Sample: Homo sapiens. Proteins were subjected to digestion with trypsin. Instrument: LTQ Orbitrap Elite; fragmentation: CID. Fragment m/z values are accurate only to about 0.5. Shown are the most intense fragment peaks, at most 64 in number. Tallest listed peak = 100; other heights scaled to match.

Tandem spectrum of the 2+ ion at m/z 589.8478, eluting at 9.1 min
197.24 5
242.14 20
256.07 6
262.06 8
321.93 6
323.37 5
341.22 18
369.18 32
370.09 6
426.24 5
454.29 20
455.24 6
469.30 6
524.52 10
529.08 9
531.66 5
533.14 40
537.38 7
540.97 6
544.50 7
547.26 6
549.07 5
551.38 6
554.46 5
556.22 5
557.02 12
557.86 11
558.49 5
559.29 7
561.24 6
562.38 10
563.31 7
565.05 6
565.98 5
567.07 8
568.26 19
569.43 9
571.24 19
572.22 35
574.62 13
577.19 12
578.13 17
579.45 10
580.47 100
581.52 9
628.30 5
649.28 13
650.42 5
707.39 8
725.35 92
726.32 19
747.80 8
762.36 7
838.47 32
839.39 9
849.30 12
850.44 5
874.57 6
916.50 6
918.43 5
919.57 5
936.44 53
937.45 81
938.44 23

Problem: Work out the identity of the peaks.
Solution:
y6 628.30
y7 725.35
y8 838.47
y9 937.45
y9^2 469.30
y10^2 533.14
b2 242.14
b3 341.22
b4 454.29
b5 551.38
b8 874.57
y7-H2O 707.39
a4 426.24
parent-H2O^2 580.47
b4 13C 455.24
y7 13C 726.32
y8 13C 839.39
y9 13C 938.44

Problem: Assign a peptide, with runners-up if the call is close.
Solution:
1. IKVLPAHDASK	very high, 99%